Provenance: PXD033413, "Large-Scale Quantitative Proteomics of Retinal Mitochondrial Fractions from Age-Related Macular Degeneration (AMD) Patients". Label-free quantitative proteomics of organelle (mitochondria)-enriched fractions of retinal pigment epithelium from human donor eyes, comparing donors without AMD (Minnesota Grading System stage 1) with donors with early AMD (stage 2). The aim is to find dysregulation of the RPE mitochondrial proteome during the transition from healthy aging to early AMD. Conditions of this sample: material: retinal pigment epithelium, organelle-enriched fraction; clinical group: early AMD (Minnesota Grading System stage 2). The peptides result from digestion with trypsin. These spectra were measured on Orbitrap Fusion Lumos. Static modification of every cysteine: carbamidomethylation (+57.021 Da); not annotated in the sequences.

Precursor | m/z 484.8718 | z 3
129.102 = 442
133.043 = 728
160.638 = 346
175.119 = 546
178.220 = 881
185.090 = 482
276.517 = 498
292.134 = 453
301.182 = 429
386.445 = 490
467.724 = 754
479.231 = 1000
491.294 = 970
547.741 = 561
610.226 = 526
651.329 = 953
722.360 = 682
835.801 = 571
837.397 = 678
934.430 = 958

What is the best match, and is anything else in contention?
CPTCPDACSTKR (very high)

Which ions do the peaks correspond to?
133.04 [a1]; 175.12 [y1]; 467.72 [y8++]; 491.29 [y4]; 547.74 [y9++]; 651.33 [y5]; 722.36 [y6]; 837.40 [y7]; 934.43 [y8]

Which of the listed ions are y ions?
y1, y4, y5, y6, y7, y8 and y9.

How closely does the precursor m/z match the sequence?
From the calculated m/z, 484.8725, an error of -1.4 ppm follows.

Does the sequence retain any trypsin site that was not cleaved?
After K11; 1 in total.

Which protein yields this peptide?
Integrin beta-5 (ITGB5, P18084), residues 628 to 639.